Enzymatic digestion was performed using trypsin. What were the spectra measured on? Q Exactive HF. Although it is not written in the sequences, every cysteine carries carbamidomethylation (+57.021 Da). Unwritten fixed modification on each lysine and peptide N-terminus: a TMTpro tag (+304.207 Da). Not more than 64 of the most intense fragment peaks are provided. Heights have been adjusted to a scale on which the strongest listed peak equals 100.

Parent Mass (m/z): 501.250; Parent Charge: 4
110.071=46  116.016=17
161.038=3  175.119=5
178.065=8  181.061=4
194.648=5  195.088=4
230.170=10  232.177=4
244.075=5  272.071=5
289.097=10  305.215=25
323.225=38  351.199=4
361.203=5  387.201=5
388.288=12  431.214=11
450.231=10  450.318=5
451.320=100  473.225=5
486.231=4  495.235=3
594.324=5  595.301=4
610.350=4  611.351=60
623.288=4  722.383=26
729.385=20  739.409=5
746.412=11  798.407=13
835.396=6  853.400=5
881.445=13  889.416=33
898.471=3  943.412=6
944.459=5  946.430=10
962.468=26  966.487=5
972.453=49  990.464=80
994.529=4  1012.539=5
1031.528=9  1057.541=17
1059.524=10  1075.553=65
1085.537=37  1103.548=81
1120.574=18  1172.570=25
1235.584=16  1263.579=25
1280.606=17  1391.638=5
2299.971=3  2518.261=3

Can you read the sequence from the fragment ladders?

Precursor m/z 501.250, charge 4+, neutral mass 2000.971 Da.

Reading the y ions from the C-terminus, with water plus a proton (19.018) as the start:
y1 451.320: +432.302 = K(+304.21)
y2 611.351: +160.031 = C(+57.02)
y3 739.409: +128.058 = Q
Taking the last y ion from MH+ leaves 1262.57 = a gap that this step does not resolve

b fragments, read from the N-terminus, starting with one proton (1.007):
b 729.385: +728.378 = a gap that this step does not resolve
b 889.416: +160.031 = C(+57.02)
b 990.464: +101.048 = T
b 1103.548: +113.084 = L/I
b 1263.579: +160.031 = C(+57.02)
b 1391.638: +128.059 = Q
From the last b ion to the whole peptide (MH+, less water): 592.33 = possibly C(+57.02) + K(+304.21) (order not shown)

These steps get as far as {728.378}CTLCQCK, leaving the gaps open. Each L may be isoleucine.

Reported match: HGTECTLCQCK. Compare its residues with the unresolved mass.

728.378 = [TMTpro]-HGTE (calculated 728.378)
Whole peptide: calculated 2000.973 Da, measured 2000.971.

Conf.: 0.99
What each peak is: 110.071 [imm H], 289.097 [internal CQ], 305.215 [tag ion], 451.320 [y1], 594.324 [y2-NH3], 611.351 [y2], 623.288 [b8-H2O++], 722.383 [y3-NH3], 729.385 [b4], 739.409 [y3], 889.416 [b5], 962.468 [a6], 972.453 [b6-H2O], 990.464 [b6], 1075.553 [a7], 1085.537 [b7-H2O], 1103.548 [b7], 1235.584 [a8], 1263.579 [b8], 1391.638 [b9]